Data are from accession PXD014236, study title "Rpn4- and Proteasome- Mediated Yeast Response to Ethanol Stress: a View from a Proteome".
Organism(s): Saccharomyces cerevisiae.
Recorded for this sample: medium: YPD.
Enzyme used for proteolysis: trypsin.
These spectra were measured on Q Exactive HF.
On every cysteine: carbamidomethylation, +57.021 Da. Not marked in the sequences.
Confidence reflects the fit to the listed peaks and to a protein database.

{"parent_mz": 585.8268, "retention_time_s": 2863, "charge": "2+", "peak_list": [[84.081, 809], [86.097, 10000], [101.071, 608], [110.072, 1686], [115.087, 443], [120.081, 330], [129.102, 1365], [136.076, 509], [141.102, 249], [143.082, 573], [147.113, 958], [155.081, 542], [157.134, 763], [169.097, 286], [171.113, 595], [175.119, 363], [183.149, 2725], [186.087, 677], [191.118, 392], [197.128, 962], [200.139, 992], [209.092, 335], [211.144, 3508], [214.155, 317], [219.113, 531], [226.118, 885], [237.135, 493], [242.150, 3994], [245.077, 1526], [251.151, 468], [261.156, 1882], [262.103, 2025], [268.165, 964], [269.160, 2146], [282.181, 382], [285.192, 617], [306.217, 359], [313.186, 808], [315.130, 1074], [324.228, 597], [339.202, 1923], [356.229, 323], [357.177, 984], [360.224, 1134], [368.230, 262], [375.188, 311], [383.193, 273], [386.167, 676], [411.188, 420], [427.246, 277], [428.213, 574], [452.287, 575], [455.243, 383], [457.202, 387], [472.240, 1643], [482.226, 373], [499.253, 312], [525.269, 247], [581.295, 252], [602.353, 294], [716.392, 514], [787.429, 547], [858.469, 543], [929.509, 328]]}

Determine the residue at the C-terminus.
The residue is lysine (K).

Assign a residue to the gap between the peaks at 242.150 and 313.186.
Gap: 71.036 | Match: alanine (A) | Residue mass: 71.037

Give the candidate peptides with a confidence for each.
AGLAAANELVNK
Reliability: 99%

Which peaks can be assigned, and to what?
ion	m/z
y1+ +K	147.113
y2+ +N	261.156
y3+ +V	360.224
y5+ +EL	602.353
y6+ +N	716.392
y7+ +A	787.429
y8+ +A	858.469
y9+ +A	929.509
b3+ +AGL	242.150
b4+ +A	313.186
y1-H2O+	129.102
a2+	101.071
a3+	214.155
a4+	285.192
ANE internal	315.130
NEL internal	357.177
AANE internal	386.167
ANEL internal	428.213
imm K-NH3	84.081
imm L/I	86.097

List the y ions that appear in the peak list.
y1, y2, y3, y5, y6, y7, y8 and y9.

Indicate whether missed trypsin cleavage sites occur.
Zero missed sites.

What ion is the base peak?
mz=86.097; ion=imm L/I; description=the immonium ion of leucine or isoleucine